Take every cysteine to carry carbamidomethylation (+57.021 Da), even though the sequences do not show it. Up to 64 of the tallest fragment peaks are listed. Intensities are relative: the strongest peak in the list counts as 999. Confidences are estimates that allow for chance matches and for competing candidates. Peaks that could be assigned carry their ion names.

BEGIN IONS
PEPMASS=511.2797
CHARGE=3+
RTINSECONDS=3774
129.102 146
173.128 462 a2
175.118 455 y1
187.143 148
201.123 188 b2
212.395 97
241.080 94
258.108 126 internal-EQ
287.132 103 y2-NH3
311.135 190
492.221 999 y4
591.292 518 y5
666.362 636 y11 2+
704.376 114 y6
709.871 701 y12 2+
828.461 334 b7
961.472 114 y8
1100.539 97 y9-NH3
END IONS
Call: LSTLREQLVGMER (very high)
Theoretical neutral mass: 1530.8188 Da; Mass error: -1.0 ppm; Bonds covered: 7 of 12; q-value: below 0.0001; Precursor neutral mass: 1530.817 Da; Order not fixed by the main ion series: T3-R5, E6-Q7, G10-E12

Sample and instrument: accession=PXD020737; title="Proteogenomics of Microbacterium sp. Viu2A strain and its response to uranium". The sample analysed here came from Microbacterium sp. Conditions of this sample: strain: Viu2A. Digestion protease: trypsin. Acquisition was done on Q Exactive HF.